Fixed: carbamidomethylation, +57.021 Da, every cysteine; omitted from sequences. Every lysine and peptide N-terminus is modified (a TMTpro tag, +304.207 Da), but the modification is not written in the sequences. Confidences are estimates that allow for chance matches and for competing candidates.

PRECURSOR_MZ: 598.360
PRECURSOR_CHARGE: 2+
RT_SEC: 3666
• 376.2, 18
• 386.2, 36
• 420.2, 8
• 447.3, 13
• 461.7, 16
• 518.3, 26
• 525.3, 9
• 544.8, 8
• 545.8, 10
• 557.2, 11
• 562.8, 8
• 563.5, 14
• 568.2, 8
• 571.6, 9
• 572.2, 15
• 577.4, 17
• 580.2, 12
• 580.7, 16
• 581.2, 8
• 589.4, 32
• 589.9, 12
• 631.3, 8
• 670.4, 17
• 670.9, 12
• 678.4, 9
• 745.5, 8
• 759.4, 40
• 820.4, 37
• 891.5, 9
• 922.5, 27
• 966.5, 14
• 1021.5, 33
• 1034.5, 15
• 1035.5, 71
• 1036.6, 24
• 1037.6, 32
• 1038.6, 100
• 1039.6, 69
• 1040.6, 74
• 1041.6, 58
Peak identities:
- 678.4: y_5
- 820.4: y_7
- 376.2: b_1
- 447.3: b_2
- 518.3: b_3
- 631.3: b_4
- 759.4: b_5
- 922.5: b_6
- 1021.5: b_7
- 420.2: y_3-NH3
- 589.4: p-H2O^2
Suggested sequence: AAALQYVR
Chance of being right: 0.99
Intensity explained: 26%; Cleavages seen: 7 of 7; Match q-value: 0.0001; Residues whose order the peaks leave open: none

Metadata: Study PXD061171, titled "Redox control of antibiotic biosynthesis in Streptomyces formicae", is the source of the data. Sample: Streptomyces formicae. The sample: material: whole-cell biomass; medium: SFM agar; time: 5 days growth. Enzymatic digestion was performed using trypsin. Spectra from Orbitrap Eclipse, fragmentation method CID. Expect fragment mass errors of up to 0.5 m/z.